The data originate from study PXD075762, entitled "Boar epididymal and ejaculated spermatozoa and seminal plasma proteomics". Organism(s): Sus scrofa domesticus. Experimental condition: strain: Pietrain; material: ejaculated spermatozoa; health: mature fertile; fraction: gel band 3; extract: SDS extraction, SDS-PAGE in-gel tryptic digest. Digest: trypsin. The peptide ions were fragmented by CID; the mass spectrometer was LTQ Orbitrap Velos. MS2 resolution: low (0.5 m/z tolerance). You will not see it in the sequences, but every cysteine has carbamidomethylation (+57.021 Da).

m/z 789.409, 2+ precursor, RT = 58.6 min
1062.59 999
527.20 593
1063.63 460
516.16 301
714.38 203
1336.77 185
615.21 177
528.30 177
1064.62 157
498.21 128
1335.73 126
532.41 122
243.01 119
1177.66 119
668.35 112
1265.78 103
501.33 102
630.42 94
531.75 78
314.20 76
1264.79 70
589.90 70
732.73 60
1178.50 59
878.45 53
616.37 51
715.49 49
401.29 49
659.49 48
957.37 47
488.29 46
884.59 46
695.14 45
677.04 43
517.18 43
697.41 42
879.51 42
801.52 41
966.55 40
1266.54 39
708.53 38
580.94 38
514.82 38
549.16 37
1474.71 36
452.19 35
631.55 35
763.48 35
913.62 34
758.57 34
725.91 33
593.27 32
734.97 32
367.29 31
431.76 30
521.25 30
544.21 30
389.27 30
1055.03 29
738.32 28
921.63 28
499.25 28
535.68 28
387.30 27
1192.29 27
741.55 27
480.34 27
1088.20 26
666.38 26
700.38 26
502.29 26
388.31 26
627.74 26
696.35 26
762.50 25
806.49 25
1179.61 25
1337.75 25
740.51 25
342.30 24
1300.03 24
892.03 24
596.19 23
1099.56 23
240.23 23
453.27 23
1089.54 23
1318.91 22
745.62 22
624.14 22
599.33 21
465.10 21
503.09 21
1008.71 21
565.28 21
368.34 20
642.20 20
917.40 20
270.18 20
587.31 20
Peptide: LEASDPSTFELIQK, 0.99
Modified residues: none
Formula: C70H112N16O25
Calculated monoisotopic mass: 1576.7985 Da
Matched intensity: 43%
Bonds covered: 9 of 13
Observed mass: 1576.803 Da
Order taken from the database: L1-E2, P6-S7, I12-K14
Peak annotations: [(388.31, "y3"), (501.33, "y4"), (630.42, "y5"), (878.45, "y7"), (1062.59, "y9"), (1177.66, "y10"), (1335.73, "y12"), (668.35, "y12++"), (243.01, "b2"), (314.20, "b3"), (401.29, "b4"), (516.16, "b5"), (700.38, "b7"), (801.52, "b8"), (498.21, "b5-H2O"), (488.29, "a5"), (502.29, "y4 M+1"), (517.18, "b5 M+1"), (631.55, "y5 M+1"), (1063.63, "y9 M+1"), (1178.50, "y10 M+1")]